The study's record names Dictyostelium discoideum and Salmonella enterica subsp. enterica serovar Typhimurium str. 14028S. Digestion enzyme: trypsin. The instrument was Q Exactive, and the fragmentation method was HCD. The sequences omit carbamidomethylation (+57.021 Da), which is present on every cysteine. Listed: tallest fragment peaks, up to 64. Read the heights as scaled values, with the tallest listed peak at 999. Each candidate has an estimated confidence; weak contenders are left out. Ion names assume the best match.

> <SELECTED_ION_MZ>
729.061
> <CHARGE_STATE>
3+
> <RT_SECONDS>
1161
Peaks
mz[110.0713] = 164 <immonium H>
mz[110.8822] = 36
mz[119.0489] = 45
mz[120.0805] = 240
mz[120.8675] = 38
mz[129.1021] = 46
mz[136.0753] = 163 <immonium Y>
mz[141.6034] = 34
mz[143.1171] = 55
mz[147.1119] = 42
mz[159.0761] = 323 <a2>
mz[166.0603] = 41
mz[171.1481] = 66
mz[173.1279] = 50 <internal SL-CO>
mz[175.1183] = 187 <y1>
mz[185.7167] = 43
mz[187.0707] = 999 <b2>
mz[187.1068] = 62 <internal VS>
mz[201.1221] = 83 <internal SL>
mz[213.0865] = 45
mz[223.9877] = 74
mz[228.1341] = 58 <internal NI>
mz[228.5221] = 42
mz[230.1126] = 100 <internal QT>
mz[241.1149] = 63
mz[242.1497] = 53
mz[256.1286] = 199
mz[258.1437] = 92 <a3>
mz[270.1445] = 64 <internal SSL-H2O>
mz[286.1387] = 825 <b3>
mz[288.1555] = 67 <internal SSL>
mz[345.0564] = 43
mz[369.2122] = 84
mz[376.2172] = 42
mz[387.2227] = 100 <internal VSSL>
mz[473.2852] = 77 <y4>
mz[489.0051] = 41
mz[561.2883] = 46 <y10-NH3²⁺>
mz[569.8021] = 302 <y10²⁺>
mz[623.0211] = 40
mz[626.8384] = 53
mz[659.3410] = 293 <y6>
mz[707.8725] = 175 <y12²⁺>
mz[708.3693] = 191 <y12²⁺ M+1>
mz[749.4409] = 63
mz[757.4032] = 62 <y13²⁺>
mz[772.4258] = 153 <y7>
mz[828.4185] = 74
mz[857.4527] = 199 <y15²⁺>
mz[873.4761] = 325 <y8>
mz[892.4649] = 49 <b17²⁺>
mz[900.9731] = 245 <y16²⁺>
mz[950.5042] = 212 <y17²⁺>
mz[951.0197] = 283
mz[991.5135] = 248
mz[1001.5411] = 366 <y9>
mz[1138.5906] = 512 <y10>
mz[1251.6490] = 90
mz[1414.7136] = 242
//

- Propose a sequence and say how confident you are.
  1) DAVVSSLVYIHQTIGEANIR 0.99

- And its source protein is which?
  Dynein heavy chain, cytoplasmic (dhcA, P34036, Dictyostelium discoideum), residues 3225 to 3244.

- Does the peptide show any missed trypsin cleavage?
  None were missed.

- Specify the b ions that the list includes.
  b2, b3 and b17.

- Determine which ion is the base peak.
  Identity of m/z 187.0707: b2 - the first 2 residues (DA), charge 1+.